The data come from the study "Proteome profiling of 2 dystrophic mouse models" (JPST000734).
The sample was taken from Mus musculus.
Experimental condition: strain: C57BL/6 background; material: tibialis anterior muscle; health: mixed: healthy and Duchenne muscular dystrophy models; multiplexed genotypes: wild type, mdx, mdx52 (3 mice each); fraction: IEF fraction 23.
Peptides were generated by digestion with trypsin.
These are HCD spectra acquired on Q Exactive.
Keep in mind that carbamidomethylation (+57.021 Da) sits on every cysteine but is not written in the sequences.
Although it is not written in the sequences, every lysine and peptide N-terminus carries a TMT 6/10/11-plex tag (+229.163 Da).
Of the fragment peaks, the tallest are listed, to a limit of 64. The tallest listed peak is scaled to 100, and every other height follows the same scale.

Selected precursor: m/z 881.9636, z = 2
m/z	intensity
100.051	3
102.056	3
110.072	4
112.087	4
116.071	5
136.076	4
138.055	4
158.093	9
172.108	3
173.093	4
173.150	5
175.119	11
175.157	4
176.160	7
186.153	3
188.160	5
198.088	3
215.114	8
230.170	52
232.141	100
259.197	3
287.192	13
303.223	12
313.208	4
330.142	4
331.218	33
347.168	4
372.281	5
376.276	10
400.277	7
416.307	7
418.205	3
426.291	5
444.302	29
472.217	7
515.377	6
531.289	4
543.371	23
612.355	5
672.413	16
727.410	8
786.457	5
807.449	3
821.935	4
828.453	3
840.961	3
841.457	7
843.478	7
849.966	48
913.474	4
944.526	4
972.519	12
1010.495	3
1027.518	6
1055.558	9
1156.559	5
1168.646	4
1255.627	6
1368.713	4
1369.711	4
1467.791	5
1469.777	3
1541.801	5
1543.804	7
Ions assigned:
  102.056 immonium E
  112.087 immonium R-NH3
  158.093 y1-NH3
  175.119 y1
  215.114 y2-NH3
  230.170 whole tag
  232.141 y2
  303.223 a1
  330.142 y3-NH3
  331.218 b1
  347.168 y3
  416.307 a2
  418.205 y4
  426.291 b2-H2O
  444.302 b2
  515.377 a3
  531.289 y5
  543.371 b3
  672.413 b4
  727.410 y7-CH4SO
  786.457 b5
  843.478 b6
  849.966 prec-CH4SO 2+
  913.474 y9-CH4SO
  944.526 a7
  972.519 b7
  1027.518 y10-CH4SO
  1055.558 b8-CH4SO
  1156.559 y11-CH4SO
  1168.646 b9-CH4SO
  1255.627 y12-CH4SO
  1368.713 y13-CH4SO
  1369.711 y13-CH4SO 13C
  1467.791 b12-CH4SO
Candidates, best first:
1. TLVENGEM[Oxidation]ILADGR, probability 0.99
Calculated monoisotopic mass: 1761.9134 Da
Bond coverage: 12 of 13
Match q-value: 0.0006
Protein: von Willebrand factor A domain-containing protein 8 (Vwa8, Q8CC88)
Residues: 861-874
Taxon: Mus musculus
Neutral mass: 1761.913 Da
Order not shown by the fragments: M8-I9